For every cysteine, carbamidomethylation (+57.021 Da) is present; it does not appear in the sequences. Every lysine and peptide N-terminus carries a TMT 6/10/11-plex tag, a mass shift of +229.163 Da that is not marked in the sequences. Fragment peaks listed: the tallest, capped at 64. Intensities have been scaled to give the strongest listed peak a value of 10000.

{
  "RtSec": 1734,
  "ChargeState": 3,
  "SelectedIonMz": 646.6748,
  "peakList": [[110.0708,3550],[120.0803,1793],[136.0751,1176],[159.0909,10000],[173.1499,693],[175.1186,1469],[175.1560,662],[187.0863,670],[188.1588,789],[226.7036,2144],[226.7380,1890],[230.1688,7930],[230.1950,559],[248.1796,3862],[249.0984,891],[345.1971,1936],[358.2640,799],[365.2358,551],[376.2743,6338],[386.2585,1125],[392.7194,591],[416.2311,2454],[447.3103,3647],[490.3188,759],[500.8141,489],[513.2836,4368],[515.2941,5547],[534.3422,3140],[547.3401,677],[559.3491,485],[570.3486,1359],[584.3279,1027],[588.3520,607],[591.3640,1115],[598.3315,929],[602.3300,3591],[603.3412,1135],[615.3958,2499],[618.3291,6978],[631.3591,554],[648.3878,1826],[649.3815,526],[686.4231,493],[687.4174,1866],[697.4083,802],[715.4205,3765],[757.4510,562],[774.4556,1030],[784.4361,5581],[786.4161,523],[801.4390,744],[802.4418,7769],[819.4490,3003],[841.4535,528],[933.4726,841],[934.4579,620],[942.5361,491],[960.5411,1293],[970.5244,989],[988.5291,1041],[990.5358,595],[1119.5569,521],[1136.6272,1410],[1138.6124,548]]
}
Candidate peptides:
1. GVESLSWMGNNSAK - high, 99%
Molecular formula: C78[13C]8H138N20[15N]2O26S
Bond coverage: 11 of 13
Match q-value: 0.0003
Precursor neutral mass: 1937.003 Da
Fragment matches:
159.0909,W immonium
230.1688,tag ion
358.2640,a_2
376.2743,y_1
386.2585,b_2
447.3103,y_2
515.2941,b_3
534.3422,y_3
584.3279,b_4-H2O
602.3300,b_4
603.3412,b_4 13C
631.3591,y_4-NH3
648.3878,y_4
649.3815,y_4 13C
687.4174,a_5
697.4083,b_5-H2O
715.4205,b_5
774.4556,a_6
784.4361,b_6-H2O
801.4390,y_6-H2O
802.4418,b_6
819.4490,y_6
933.4726,y_7-NH3
960.5411,a_7
970.5244,b_7-H2O
988.5291,b_7
1119.5569,b_8

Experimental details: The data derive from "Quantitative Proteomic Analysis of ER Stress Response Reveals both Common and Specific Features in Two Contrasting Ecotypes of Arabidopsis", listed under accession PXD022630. In terms of species, the sample is from Arabidopsis thaliana. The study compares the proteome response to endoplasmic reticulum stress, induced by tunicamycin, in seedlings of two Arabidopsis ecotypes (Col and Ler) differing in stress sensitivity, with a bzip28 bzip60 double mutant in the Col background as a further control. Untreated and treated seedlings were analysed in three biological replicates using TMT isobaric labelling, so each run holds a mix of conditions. Recorded for this sample: material: whole seedlings. Digestion protease: trypsin. Instrument: Q Exactive (fragmentation by HCD).